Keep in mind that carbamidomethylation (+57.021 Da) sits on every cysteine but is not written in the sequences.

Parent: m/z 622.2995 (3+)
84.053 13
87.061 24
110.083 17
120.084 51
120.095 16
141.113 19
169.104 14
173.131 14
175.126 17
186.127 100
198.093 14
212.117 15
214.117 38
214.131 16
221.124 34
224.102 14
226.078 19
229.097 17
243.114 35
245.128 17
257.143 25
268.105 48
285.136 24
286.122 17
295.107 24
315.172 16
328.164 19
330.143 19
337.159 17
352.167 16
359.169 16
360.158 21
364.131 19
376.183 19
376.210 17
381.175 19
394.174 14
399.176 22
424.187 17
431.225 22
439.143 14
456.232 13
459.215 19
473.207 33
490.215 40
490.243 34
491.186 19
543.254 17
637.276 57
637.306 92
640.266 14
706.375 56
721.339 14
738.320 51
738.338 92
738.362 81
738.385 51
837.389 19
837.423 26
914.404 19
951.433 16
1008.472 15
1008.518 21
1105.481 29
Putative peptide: NVNQSSLNGNVTFNNSR (prob. 0.99)
Modifications: none; Chemical formula: C75H121N27O29; Calculated monoisotopic mass: 1863.8824 Da; Precursor mass error: -3.0 ppm; Backbone bonds with an ion: 8 of 16; Order not shown by the fragments: N1-V2, Q4-S5, S6-N8, G9-N10, N14-R17
Ions assigned:
490.243: y4
637.306: y5
738.362: y6
837.423: y7
1008.472: y9
214.117: b2
328.164: b3
543.254: b5
245.128: y2-NH3
359.169: y3-NH3
473.207: y4-NH3
721.339: y6-NH3
1105.481: y10-NH3
186.127: a2
330.143: int(NQS)

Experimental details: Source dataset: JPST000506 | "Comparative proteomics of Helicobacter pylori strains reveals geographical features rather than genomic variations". Sample details: organism: Helicobacter pylori. Digest: trypsin.